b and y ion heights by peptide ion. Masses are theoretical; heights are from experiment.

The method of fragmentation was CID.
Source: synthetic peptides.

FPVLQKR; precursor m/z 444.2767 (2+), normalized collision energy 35
370.742 <100.0> y6++
643.425 <32.0> y5
544.357 <26.0> y4
431.272 <13.0> y3
245.128 <11.0> b2
322.216 <10.0> y5++
175.119 <9.0> y1
740.478 <6.0> y6
344.197 <5.0> b3
303.214 <4.0> y2
713.434 <4.0> b6
457.281 <2.0> b4
585.340 <2.0> b5
272.682 <1.0> y4++
357.221 <1.0> b6++

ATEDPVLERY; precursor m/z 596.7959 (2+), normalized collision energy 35
776.430 <100.0> y6
417.162 <44.0> b4
506.259 <40.0> b9++
891.457 <33.0> y7
338.182 <31.0> y2
467.225 <31.0> y3
580.309 <27.0> y4
1020.500 <25.0> y8
855.409 <19.0> b8
510.753 <17.0> y8++
726.367 <15.0> b7
561.277 <13.0> y9++
388.719 <12.0> y6++
613.283 <12.0> b6
1011.511 <7.0> b9
679.377 <5.0> y5
302.135 <4.0> b3
173.092 <3.0> b2
182.081 <3.0> y1
446.232 <3.0> y7++
514.214 <3.0> b5

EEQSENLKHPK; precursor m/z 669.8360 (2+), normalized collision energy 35
605.315 <100.0> y10++
244.166 <88.9> y2
381.224 <62.2> y3
540.793 <40.0> y9++
596.783 <37.8> b10++
736.446 <37.8> y6
952.521 <35.5> y8
830.353 <31.1> b7
958.448 <26.7> b8
368.727 <24.4> y6++
1095.506 <24.4> b9
509.319 <22.2> y4
622.404 <20.0> y5
603.226 <13.3> b5
865.489 <11.1> y7
1080.580 <11.1> y9
548.257 <8.9> b9++
387.151 <6.7> b3
1192.559 <6.7> b10
474.183 <4.4> b4
476.764 <4.4> y8++
717.269 <4.4> b6

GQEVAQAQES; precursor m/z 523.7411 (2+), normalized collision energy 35
613.294 <100.0> b6
434.188 <87.0> y4
633.284 <78.0> y6
485.235 <72.0> b5
414.198 <66.0> b4
562.247 <60.0> y5
684.331 <22.0> b7
812.390 <19.0> b8
363.151 <14.0> y3
235.092 <10.0> y2
315.130 <9.0> b3
732.352 <8.0> y7
186.087 <7.0> b2
941.432 <6.0> b9
861.395 <2.0> y8

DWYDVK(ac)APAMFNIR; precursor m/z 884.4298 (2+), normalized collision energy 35
848.445 <100.0> y7
920.415 <69.0> b7
919.482 <63.0> y8
849.378 <60.0> b6
1089.587 <56.0> y9
679.272 <21.0> b5
549.314 <13.0> y4
680.355 <11.0> y5
733.877 <10.0> y12++
1219.545 <10.0> b10
580.204 <8.0> b4
1303.683 <8.0> y11
1188.656 <6.0> y10
402.246 <4.0> y3
1088.505 <4.0> b9
1366.614 <4.0> b11
302.114 <3.0> b2
465.177 <3.0> b3
1593.741 <3.0> b13
751.392 <2.0> y6
594.832 <1.0> y10++
652.345 <1.0> y11++
826.916 <1.0> y13++
1017.468 <1.0> b8
1480.657 <1.0> b12

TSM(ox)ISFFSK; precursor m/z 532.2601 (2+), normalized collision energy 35
615.314 <100.0> y5
875.433 <98.0> y7
438.220 <89.0> y7++
728.398 <88.0> y6
481.736 <34.0> y8++
449.206 <27.0> b4
336.122 <23.0> b3
189.087 <18.0> b2
381.213 <18.0> y3
234.145 <14.0> y2
830.375 <9.0> b7
528.282 <5.0> y4
683.307 <5.0> b6
962.465 <5.0> y8
917.407 <4.0> b8

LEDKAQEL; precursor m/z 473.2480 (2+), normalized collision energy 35
703.362 <100.0> y6
243.134 <59.0> b2
407.701 <45.0> b7++
685.352 <34.0> b6
814.394 <28.0> b7
832.405 <14.0> y7
243.632 <7.0> b4++
416.706 <7.0> y7++
261.145 <6.0> y2
358.161 <6.0> b3
588.335 <6.0> y5
557.293 <5.0> b5
389.203 <3.0> y3
460.240 <3.0> y4
486.256 <3.0> b4
343.179 <2.0> b6++

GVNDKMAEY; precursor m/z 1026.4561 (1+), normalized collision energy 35
845.382 <100.0> b8
716.340 <41.0> b7
645.302 <40.0> b6
514.262 <11.0> b5
870.366 <10.0> y7
641.296 <9.0> y5
386.167 <7.0> b4
756.323 <7.0> y6
513.201 <1.0> y4

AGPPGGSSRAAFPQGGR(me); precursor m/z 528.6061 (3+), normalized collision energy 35
679.850 <100.0> y14++
264.648 <13.3> y5++
455.230 <13.3> b11++
602.813 <13.3> y12++
631.323 <13.3> y13++
728.376 <13.3> y15++
226.119 <6.7> b3

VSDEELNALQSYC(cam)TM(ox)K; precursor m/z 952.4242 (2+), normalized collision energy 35
805.322 <100.0> y6
933.380 <78.0> y7
1046.464 <66.0> y8
1231.545 <58.0> y10
1117.502 <42.0> y9
1099.527 <39.0> b10
555.227 <33.0> y4
718.290 <27.0> y5
858.384 <24.0> b8
1344.629 <23.0> y11
971.468 <20.0> b9
787.347 <17.0> b7
1349.622 <15.0> b12
673.304 <13.0> b6
1186.559 <11.0> b11
395.196 <9.0> y3
1509.653 <9.0> b13
1473.671 <8.0> y12
859.374 <6.0> y14++
560.220 <5.0> b5
801.861 <4.0> y13++
902.890 <4.0> y15++
1610.700 <4.0> b14
1757.736 <4.0> b15
431.177 <2.0> b4
672.818 <2.0> y11++
294.148 <1.0> y2

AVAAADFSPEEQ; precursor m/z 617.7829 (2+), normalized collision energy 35
589.246 <100.0> y5
502.214 <81.0> y4
733.352 <73.0> b8
646.320 <71.0> b7
851.342 <63.0> y7
1088.490 <47.0> b11
384.224 <26.0> b5
499.251 <16.0> b6
736.315 <14.0> y6
922.379 <12.0> y8
959.447 <12.0> b10
313.187 <9.0> b4
993.416 <9.0> y9
242.150 <6.0> b3
276.119 <5.0> y2
405.162 <3.0> y3
830.404 <3.0> b9
1064.453 <1.0> y10

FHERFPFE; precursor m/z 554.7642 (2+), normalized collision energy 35
481.238 <100.0> b7++
824.394 <60.0> y6
285.135 <40.0> b2
407.703 <17.0> b6++
717.347 <17.0> b5
392.182 <12.0> y3
695.351 <12.0> y5
414.177 <9.0> b3
539.250 <6.0> y4
570.278 <6.0> b4
961.468 <6.0> b7
285.643 <5.0> b4++
295.129 <4.0> y2
359.177 <2.0> b5++
814.399 <1.0> b6

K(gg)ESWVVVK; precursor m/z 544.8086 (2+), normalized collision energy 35
717.429 <100.0> y6
843.436 <74.0> b6
942.504 <54.0> b7
444.318 <49.0> y4
345.250 <47.0> y3
744.367 <45.0> b5
246.181 <41.0> y2
372.188 <38.0> b2
630.397 <22.0> y5
645.299 <21.0> b4
846.472 <18.0> y7
459.220 <17.0> b3
471.756 <17.0> b7++
423.740 <13.0> y7++
372.687 <9.0> b5++
359.218 <6.0> y6++
422.222 <3.0> b6++
315.702 <1.0> y5++
323.153 <1.0> b4++

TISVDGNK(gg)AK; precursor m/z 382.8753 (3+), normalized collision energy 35
466.743 <100.0> y8++
215.139 <17.0> b2
746.379 <12.0> y6
373.693 <10.0> y6++
500.757 <5.0> b9++
218.150 <3.0> y2
316.180 <3.0> y5++
423.227 <3.0> y7++
516.266 <3.0> b5
302.171 <2.0> b3
460.288 <2.0> y3
523.285 <2.0> y9++
147.113 <1.0> y1
287.669 <1.0> y4++
401.239 <1.0> b4